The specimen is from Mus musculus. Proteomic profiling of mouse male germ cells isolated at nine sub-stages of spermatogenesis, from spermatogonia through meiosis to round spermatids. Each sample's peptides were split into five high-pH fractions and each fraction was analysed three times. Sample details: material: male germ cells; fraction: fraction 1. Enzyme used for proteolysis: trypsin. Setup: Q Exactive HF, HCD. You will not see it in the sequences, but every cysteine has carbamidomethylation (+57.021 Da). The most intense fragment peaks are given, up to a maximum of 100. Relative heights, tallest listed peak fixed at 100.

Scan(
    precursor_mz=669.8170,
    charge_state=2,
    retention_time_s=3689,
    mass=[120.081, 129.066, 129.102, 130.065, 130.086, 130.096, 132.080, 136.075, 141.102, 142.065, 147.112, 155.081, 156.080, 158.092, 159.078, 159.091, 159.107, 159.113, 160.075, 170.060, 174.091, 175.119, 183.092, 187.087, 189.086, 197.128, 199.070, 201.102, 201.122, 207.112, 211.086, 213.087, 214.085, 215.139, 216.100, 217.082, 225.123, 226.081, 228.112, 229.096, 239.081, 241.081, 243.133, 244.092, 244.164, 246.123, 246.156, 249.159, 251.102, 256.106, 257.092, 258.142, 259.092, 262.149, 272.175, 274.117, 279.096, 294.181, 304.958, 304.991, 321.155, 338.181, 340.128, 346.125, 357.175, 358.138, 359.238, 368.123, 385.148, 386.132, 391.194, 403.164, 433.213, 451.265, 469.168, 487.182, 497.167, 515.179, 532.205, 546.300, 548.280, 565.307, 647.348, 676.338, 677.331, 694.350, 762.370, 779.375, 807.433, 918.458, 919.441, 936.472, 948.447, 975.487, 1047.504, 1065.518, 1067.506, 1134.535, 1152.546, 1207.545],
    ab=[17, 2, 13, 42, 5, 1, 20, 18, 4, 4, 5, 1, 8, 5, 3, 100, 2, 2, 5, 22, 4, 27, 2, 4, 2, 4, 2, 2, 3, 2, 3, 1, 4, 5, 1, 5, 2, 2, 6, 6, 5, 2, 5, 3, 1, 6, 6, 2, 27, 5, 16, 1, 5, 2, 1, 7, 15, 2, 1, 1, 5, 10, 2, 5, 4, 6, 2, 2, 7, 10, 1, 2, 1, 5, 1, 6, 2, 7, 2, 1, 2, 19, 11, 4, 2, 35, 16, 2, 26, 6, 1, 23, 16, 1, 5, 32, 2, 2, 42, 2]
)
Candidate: WSEEIENLYR - 0.99
Molecular formula: C60H87N15O20
Explained intensity: 54%
Cleavages seen: 9 of 9
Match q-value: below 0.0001
Source protein: Meiosis-expressed gene 1 protein (Meig1, Q61845)
Organism: Mus musculus
Precursor neutral mass: 1337.619 Da
Peak annotations: immonium Y (136.075); y1-NH3 (158.092); immonium W (159.091); y1 (175.119); SE-CO internal (189.086); SE-H2O internal (199.070); EI-CO internal (215.139); SE internal (217.082); EI-H2O internal (225.123); EN-H2O internal (226.081); EE-H2O internal (241.081); EI internal (243.133); EN internal (244.092); a2 (246.123); b2-H2O (256.106); EE internal (259.092); b2 (274.117); y2-NH3 (321.155); y2 (338.181); SEE internal (346.125); IEN internal (357.175); b3-H2O (385.148); NLY internal (391.194); b3 (403.164); y3 (451.265); b4 (532.205); y4-NH3 (548.280); y4 (565.307); y5-H2O (676.338); y5 (694.350); y6 (807.433); y7-H2O (918.458); y7-NH3 (919.441); y7 (936.472); y8-H2O (1047.504); y8 (1065.518); y9-H2O (1134.535); y9 (1152.546)